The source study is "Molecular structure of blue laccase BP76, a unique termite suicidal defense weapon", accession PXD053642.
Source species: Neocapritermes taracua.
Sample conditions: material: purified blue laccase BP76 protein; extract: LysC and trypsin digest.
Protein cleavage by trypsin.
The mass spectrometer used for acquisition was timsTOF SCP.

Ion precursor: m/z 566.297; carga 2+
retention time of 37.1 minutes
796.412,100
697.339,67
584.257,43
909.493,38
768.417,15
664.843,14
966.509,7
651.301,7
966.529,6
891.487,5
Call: KPDENIVLGF
Match confidence: very strong, 98%
Mods: none; Chemical formula: C52H82N12O16; Intensity explained: 91%; Backbone bonds with an ion: 5 of 9; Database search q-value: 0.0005; Protein: Laccase BP76 (A0A0S3AND7); Observed mass: 1130.579 Da; Peptide ends: one end was not made by the enzyme
Explained peaks:
796.412,100 = b7
697.339,67 = b6
584.257,43 = b5
909.493,38 = b8
768.417,15 = a7
664.843,14 = unknown
966.509,7 = unknown
651.301,7 = unknown
966.529,6 = b9
891.487,5 = b8-H2O